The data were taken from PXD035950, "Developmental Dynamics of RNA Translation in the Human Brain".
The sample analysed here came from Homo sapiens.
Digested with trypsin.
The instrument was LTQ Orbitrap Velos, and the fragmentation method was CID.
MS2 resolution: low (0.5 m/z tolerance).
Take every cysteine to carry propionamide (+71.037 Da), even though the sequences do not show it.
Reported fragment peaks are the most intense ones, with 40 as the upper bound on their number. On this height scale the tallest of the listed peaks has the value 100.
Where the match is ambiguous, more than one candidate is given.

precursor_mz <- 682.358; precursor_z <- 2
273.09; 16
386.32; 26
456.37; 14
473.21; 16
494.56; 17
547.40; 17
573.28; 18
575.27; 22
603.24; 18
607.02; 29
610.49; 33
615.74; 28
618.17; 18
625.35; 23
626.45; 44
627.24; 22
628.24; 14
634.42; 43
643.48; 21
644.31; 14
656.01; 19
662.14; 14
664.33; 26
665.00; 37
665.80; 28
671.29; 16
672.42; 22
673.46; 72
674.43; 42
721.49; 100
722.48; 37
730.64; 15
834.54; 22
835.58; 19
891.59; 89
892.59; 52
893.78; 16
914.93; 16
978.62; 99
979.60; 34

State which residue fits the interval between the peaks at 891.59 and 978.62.
That is a gap of 87.03, so it matches serine (S) (residue mass 87.03).

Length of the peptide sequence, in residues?
The peptide has 14 residues.

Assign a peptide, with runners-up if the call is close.
SANLSGISSAESLK
Confidence: almost certain
Other possibilities: none close

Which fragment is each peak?
273.09 -> b3; 386.32 -> b4; 456.37 -> b5-NH3; 473.21 -> b5; 547.40 -> y5; 625.35 -> b7-H2O; 626.45 -> b7-NH3; 634.42 -> y6; 643.48 -> b7; 673.46 -> precursor-H2O^2+; 721.49 -> y7; 722.48 -> y7 M+1; 834.54 -> y8; 891.59 -> y9; 892.59 -> y9 M+1; 978.62 -> y10; 979.60 -> y10 M+1

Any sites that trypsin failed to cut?
No missed sites.

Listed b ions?
b3, b4, b5 and b7.

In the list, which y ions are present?
y5, y6, y7, y8, y9 and y10.

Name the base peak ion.
For m/z 721.49, the assignment is y7: the last 7 residues (SSAESLK), charge 1+.